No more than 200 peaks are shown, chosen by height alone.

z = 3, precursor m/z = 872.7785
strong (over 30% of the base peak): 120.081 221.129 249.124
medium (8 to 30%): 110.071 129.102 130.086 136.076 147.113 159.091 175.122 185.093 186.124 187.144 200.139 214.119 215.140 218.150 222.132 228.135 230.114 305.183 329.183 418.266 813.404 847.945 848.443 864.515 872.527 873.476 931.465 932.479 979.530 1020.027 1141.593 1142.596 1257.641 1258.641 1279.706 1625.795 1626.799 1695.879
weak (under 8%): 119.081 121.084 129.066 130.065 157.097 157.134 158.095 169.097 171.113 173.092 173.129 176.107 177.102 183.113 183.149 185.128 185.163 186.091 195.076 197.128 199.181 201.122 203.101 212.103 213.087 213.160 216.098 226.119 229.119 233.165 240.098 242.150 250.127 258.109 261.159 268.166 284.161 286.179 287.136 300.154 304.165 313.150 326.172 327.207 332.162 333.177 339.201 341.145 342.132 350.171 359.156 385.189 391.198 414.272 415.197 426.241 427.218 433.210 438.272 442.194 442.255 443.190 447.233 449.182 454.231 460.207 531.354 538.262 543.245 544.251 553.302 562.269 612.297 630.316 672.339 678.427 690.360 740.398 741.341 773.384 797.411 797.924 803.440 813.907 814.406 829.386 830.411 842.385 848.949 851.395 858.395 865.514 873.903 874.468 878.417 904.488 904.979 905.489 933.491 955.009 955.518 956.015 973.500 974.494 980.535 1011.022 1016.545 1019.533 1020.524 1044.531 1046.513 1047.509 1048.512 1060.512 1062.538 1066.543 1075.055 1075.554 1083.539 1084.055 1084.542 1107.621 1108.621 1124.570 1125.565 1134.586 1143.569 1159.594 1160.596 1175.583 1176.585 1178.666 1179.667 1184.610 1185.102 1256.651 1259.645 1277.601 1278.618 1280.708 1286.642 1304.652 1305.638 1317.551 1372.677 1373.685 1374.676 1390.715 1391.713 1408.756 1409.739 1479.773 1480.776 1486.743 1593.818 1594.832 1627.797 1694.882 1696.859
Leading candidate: TFTTQETITNAETAKDWFLLSAK 99%
Formula: C118H182N28O39
Share of listed intensity explained: 51%
Cleavages seen: 20 of 22
Protein: Glucose-6-phosphate isomerase (GPI, Q9N1E2)
Location: 212-234
Taxon: Oryctolagus cuniculus
Observed mass: 2615.314 Da
Stretches of unproven order: T1-F2, T4-Q5
Fragment assignments:
immonium F	120.081
immonium F iso1	121.084
y1-H2O	129.102
y1-NH3	130.086
y1	147.113
immonium W	159.091
internal TA	173.092
internal TI-CO	187.144
internal TI-H2O	197.128
y2-H2O	200.139
y2-NH3	201.122
internal TQ-H2O	212.103
internal TI	215.140
internal TN	216.098
y2	218.150
a2	221.129
a2 iso1	222.132
internal TQ	230.114
internal FL-CO	233.165
internal QE-H2O	240.098
b2	249.124
b2 iso1	250.127
internal QE	258.109
internal FL	261.159
internal TNA	287.136
y3	305.183
internal ITN	329.183
b3-H2O	332.162
internal TQE-H2O	341.145
b3	350.171
internal TQE	359.156
y4	418.266
b4-H2O	433.210
internal DWF	449.182
internal TTQE	460.207
y5	531.354
internal DWFL	562.269
y6	678.427
y13(2+)	740.398
y14(2+)	797.411
y15(2+)	847.945
y15(2+) iso1	848.443
y15(2+) iso2	848.949
y7	864.515
y7 iso1	865.514
y16(2+)	904.488
y17(2+)	955.009
y17(2+) iso1	955.518
y17(2+) iso2	956.015
y8	979.530
y8 iso1	980.535
y18-NH3(2+)	1011.022
y18(2+)	1019.533
y18(2+) iso1	1020.027
y18(2+) iso2	1020.524
y19-NH3(2+)	1075.055
y19-NH3(2+) iso1	1075.554
y9	1107.621
y9 iso1	1108.621
y20-NH3(2+)	1125.565
y10	1178.666
y10 iso1	1179.667
y21(2+)	1184.610
y21(2+) iso1	1185.102
y11	1279.706
y11 iso1	1280.708
y12	1408.756
y13	1479.773
y13 iso1	1480.776
y14	1593.818
y14 iso1	1594.832
y15	1694.882
y15 iso1	1695.879

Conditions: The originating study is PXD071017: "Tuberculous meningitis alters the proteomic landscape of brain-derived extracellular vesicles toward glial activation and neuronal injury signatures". Organism: Oryctolagus cuniculus. Sample conditions: material: brain-derived extracellular vesicles. The enzyme used for digestion was trypsin. Tandem mass spectra were obtained on Orbitrap Exploris 240.